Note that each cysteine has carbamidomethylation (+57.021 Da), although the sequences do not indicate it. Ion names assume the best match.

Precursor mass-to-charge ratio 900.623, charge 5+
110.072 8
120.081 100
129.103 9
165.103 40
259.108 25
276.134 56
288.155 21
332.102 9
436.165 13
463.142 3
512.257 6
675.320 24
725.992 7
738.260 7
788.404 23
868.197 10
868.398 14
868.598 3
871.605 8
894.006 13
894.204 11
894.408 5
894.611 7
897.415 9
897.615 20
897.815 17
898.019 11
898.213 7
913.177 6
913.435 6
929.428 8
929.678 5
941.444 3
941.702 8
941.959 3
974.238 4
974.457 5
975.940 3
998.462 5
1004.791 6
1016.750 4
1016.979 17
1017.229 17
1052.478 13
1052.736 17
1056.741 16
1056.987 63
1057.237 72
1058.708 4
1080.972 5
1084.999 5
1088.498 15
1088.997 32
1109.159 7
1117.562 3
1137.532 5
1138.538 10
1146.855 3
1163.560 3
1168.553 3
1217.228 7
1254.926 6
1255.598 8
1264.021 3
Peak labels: 512.257 (y4), 675.320 (y5), 788.404 (y6), 1117.562 (y9), 1088.498 (y17++), 725.992 (y17+++), 276.134 (b2), 436.165 (b3), 129.103 (y1-H2O), 259.108 (b2-NH3), 332.102 (internal CGN), 463.142 (internal CGNM), 110.072 (immonium H), 120.081 (immonium F), 1088.997 (y17++ M+1)
Shortlist:
  FQCGNMIFDNKEIKLENLEPEHEYKCDSEILYNNHK, tentative
Neutral mass: 4498.079 Da

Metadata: Species: Homo sapiens. The sample: extract: whole proteome; method: triplex SILAC (light/medium/heavy), basic reversed-phase fractionation, Q Exactive; silac mix: light DMSO, medium lenalidomide 1 uM, heavy lenalidomide 10 uM; fraction: 08. The proteins had been digested by trypsin. The spectra were recorded with HCD fragmentation.